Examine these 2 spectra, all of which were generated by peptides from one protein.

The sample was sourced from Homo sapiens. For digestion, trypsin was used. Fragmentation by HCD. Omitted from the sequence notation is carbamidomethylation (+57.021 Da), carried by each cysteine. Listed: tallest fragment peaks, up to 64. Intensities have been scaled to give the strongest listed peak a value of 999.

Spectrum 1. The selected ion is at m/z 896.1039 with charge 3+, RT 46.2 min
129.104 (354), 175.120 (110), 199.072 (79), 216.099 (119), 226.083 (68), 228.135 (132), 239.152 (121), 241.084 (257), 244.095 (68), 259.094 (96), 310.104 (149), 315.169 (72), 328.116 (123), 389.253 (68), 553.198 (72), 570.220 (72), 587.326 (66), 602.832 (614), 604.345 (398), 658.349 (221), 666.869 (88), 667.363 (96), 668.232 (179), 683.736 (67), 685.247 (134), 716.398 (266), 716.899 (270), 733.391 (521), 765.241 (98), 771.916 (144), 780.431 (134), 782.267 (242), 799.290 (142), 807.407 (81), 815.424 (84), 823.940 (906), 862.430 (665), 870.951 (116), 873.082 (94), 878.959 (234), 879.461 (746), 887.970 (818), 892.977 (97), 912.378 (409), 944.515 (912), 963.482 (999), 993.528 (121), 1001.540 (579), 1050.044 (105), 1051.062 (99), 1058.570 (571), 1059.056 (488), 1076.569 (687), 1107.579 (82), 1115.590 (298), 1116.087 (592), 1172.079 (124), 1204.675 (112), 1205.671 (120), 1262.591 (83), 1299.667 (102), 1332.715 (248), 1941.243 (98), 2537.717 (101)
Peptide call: [-17.0265]-QSEENNNLQSQVQKLTEENTTLR, 0.99
Peak labels:
  175.120 y1+
  389.253 y3+
  604.345 y5+
  733.391 y6+
  862.430 y7+
  963.482 y8+
  1076.569 y9+
  1204.675 y10+
  602.832 y10++
  1332.715 y11+
  666.869 y11++
  716.398 y12++
  780.431 y13++
  823.940 y14++
  887.970 y15++
  944.515 y16++
  1001.540 y17++
  1058.570 y18++
  1115.590 y19++
  199.072 b2+
  328.116 b3+
  685.247 b6+
  799.290 b7+
  912.378 b8+
  587.326 y5-NH3+
  658.349 y11-NH3++
  771.916 y13-NH3++
  815.424 y14-NH3++
  878.959 y15-H2O++
  879.461 y15-NH3++
  1050.044 y18-NH3++
  310.104 b3-H2O+
  553.198 b5-H2O+
  782.267 b7-NH3+
  216.099 int(QS)
  226.083 int(EN-H2O)
  228.135 int(NL)
  241.084 int(EE-H2O)
  244.095 int(EN)
  259.094 int(EE)
  315.169 int(SQV)
  716.899 y12++ 13C
  1116.087 y19++ 13C
  1205.671 y10+ 13C

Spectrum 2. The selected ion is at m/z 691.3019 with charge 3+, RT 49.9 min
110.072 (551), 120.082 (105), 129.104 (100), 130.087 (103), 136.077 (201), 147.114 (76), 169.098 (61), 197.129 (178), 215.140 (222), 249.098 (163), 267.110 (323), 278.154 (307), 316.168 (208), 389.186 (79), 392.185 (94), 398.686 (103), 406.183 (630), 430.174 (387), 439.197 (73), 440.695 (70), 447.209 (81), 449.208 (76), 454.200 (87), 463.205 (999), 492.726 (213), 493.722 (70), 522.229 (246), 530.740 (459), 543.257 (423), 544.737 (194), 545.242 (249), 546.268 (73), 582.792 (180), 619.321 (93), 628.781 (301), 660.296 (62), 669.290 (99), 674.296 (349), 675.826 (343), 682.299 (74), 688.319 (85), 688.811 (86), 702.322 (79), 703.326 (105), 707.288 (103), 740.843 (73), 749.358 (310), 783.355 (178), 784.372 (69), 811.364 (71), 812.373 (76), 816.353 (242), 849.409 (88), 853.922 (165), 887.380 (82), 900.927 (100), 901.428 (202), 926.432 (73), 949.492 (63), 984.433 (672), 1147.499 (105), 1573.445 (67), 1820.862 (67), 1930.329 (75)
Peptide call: [+42.0106]-SHYLMHNYPAFMMEMK, 0.99
Peak labels:
  147.114 y1+
  278.154 y2+
  669.290 y5+
  816.353 y6+
  887.380 y7+
  984.433 y8+
  492.726 y8++
  1147.499 y9+
  267.110 b2+
  430.174 b3+
  543.257 b4+
  674.296 b5+
  811.364 b6+
  406.183 b6++
  463.205 b7++
  544.737 b8++
  628.781 b10++
  702.322 b11++
  129.104 y1-H2O+
  130.087 y1-NH3+
  389.186 y3-H2O+
  249.098 b2-H2O+
  454.200 b7-H2O++
  169.098 int(PA)
  316.168 int(PAF)
  447.209 int(PAFM)
  707.288 int(PAFMME)
  110.072 Imm-H
  120.082 Imm-F
  136.077 Imm-Y
  545.242 b8++ 13C

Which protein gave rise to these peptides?
Retrotransposon-derived protein PEG10 (PEG10, Q86TG7).

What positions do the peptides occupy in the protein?
QSEENNNLQSQVQKLTEENTTLR (23-45), SHYLMHNYPAFMMEMK (140-155).

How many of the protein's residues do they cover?
The covered part amounts to 39 of 708 residues (6%).